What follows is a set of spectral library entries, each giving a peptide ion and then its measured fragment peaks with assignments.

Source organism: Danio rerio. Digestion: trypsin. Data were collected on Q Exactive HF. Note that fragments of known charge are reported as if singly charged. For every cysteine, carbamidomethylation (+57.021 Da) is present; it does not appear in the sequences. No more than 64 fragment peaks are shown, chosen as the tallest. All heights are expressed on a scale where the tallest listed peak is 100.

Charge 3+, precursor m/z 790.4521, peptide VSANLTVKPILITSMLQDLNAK
169.097 3 b(2)-H2O
171.113 3
173.129 3
175.119 4
183.149 5
187.108 3 b(2)
187.144 5
191.119 4
197.129 5
199.181 4
200.140 3 y(2)-H2O
201.087 3
201.124 6 y(2)-NH3
211.145 4
215.139 6
215.194 13
219.113 5
227.175 3
240.135 4 b(3)-H2O
243.134 4
258.145 3 b(3)
276.135 5
280.199 7
308.195 3
314.169 7
327.205 3
332.193 5 y(3)
415.233 3
422.241 4
445.277 5 y(4)
453.143 4
485.242 3
521.307 6
559.320 16
560.310 9 y(5)
597.854 5
668.374 4 b(7)-NH3
672.406 10
688.366 13 y(6)
762.384 7
771.471 5
798.400 5
801.450 15 y(7)
885.518 23
908.478 4
909.443 3
932.485 7 y(8)
934.443 3
947.485 6
1002.499 5 y(9)-NH3
1019.526 9 y(9)
1020.513 5
1071.506 7
1095.657 12
1096.647 5
1120.559 16 y(10)
1136.697 6 b(11)
1152.712 19
1192.706 100
1233.678 3
1234.582 9
1526.655 5
1556.866 3 y(14)
1938.902 9
P(correct): 99%